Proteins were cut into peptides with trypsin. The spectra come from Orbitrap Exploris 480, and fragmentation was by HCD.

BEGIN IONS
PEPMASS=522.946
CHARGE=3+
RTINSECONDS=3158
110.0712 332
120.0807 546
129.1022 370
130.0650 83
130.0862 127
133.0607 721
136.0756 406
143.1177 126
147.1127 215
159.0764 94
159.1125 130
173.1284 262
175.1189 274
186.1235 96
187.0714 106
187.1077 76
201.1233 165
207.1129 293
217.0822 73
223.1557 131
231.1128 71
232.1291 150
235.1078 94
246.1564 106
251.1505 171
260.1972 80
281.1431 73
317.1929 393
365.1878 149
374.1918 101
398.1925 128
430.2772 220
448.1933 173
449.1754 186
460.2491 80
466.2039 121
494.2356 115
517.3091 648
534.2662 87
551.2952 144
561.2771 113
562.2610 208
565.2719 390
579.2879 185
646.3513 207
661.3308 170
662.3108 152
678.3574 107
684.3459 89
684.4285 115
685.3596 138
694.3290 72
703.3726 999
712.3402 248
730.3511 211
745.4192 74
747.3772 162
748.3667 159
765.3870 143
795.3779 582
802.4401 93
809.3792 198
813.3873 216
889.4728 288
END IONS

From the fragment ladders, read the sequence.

The 3+ precursor at m/z 522.946 corresponds to a neutral mass of 1565.816 Da.

y ions in order from the C-terminus, measured from water plus a proton (19.018):
y1 175.1189: +156.1011 = R
y2 246.1564: +71.0375 = A
y3 317.1929: +71.0365 = A
y4 430.2772: +113.0843 = L/I
y5 517.3091: +87.0319 = S
y6 646.3513: +129.0422 = E
y7 703.3726: +57.0213 = G
y8 802.4401: +99.0675 = V
y9 889.4728: +87.0327 = S
What remains between the final y ion and the whole peptide (MH+)? 677.35 = a stretch of undetermined residues

Reading from the N-terminal end, the b series starts at a proton (1.007):
b? 466.2039: +465.1966 = a stretch of undetermined residues
b? 579.2879: +113.0840 = L/I
b? 678.3574: +99.0695 = V
b? 765.3870: +87.0296 = S

Sequence with mass gaps: [465.1966 Da]LVSVGESLAAR. Mass does not tell L from I, so L stands for either.

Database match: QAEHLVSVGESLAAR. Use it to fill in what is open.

Gap 465.1966 -> QAEH (465.197)
Peptide mass: 1565.816 Da (calculated).

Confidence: 99%
Fragment assignments:
m/z 703.3726: y7
m/z 517.3091: y5
m/z 317.1929: y3
m/z 110.0712: Imm-H
m/z 889.4728: y9
m/z 175.1189: y1
m/z 173.1284: internal-SL-CO
m/z 430.2772: y4
m/z 562.2610: b5-NH3
m/z 646.3513: y6
m/z 449.1754: b4-NH3
m/z 579.2879: b5
m/z 448.1933: b4-H2O
m/z 251.1505: internal-HL
m/z 201.1233: internal-SL
m/z 747.3772: b7-H2O
m/z 748.3667: b7-NH3
m/z 551.2952: a5
m/z 765.3870: b7
m/z 685.3596: y7-H2O
m/z 223.1557: internal-HL-CO
m/z 159.1125: internal-VS-CO
m/z 466.2039: b4
m/z 561.2771: b5-H2O
m/z 678.3574: b6
m/z 187.0714: internal-GE
m/z 246.1564: y2
m/z 374.1918: b7-H2O²⁺
m/z 159.0764: internal-GE-CO
m/z 802.4401: y8
m/z 187.1077: internal-VS
m/z 281.1431: b5-H2O²⁺
m/z 217.0822: internal-ES